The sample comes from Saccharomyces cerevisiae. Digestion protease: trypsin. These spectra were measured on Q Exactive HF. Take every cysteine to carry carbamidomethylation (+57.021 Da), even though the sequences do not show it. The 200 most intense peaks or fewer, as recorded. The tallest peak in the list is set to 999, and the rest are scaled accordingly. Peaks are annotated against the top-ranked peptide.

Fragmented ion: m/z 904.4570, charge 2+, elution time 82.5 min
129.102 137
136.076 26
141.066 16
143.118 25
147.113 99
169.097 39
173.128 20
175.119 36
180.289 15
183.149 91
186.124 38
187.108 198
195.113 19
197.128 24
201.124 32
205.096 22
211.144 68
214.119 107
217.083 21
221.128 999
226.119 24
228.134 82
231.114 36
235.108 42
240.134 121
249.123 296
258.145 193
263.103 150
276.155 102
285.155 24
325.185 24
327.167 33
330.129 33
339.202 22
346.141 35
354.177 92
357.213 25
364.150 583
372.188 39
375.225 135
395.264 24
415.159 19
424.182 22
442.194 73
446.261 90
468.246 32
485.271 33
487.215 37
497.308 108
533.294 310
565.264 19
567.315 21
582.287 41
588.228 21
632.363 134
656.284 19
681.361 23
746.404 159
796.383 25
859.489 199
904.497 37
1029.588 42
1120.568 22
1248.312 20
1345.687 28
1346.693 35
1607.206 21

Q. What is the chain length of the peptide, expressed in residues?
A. Residues: 17.

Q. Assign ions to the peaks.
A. 221.13 (a2), 364.15 (b3), 533.29 (y5), 249.12 (b2), 859.49 (y8), 187.11 (int VS), 258.15 (y2-H2O), 746.40 (y7), 263.10 (int FD), 129.10 (y1-H2O), 375.23 (y3), 632.36 (y6), 214.12 (int NV), 276.16 (y2), 147.11 (y1), 446.26 (y4), 228.13 (int LN), 235.11 (int FD-CO), 1029.59 (y10), 169.10 (int VS-H2O), 372.19 (int SNGI), 186.12 (int NV-CO), 231.11 (b2-H2O), 346.14 (b3-H2O), 1346.69 (y13 isotope), 330.13 (int DVD), 1345.69 (y13), 357.21 (y3-H2O), 285.16 (int NGI)

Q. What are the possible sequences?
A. TFDVDSNGILNVSAVEK [0.99]

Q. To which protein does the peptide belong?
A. Heat shock protein SSA1 (SSA1, P10591), residues 474 to 490; number of other genes with the same peptide: 1.

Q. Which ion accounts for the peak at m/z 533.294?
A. m/z 533.294 represents y5, namely the last 5 residues (SAVEK), charge 1+.

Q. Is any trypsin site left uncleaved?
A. None were missed.